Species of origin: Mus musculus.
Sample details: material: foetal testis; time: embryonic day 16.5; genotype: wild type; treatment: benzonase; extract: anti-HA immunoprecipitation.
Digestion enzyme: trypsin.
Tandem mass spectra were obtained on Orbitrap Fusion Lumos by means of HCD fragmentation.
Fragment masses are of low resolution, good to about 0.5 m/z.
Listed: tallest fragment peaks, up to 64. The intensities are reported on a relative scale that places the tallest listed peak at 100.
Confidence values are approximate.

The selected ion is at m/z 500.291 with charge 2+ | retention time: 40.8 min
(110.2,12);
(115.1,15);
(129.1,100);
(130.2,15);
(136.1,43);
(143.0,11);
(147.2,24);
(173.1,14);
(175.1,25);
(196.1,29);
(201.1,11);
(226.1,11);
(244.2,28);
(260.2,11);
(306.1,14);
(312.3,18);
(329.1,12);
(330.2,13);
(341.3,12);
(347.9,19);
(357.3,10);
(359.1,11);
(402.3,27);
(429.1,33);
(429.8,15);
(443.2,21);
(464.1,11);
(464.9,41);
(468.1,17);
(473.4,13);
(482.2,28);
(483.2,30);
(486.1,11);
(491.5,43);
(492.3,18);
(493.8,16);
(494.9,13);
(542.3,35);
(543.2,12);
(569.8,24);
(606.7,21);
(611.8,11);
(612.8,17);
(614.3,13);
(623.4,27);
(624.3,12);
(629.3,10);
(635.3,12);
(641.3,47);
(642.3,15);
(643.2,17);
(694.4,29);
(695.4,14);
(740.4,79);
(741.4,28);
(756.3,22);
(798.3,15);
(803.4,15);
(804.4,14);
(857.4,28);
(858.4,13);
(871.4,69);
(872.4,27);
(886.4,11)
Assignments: {"y1": 175.1, "y3": 329.1, "y4": 443.2, "y5": 542.3, "y6": 641.3, "y7": 740.4, "y8": 871.4, "b2": 260.2, "b3": 359.1, "p-18(2+)": 491.5, "y5 13C": 543.2, "y6 13C": 642.3, "y7 13C": 741.4, "y8 13C": 872.4}
Peptide call: KMVVVNPGR (confident, 99%)
Modifications: none
Elemental formula: C43H78N14O11S
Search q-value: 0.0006
Protein match: SWI/SNF-related matrix-associated actin-dependent regulator of chromatin subfamily A-like protein 1 (Smarcal1, Q8BJL0)
Position in protein: 619-627
Protein's organism: Mus musculus
Order not shown by the fragments: P7-G8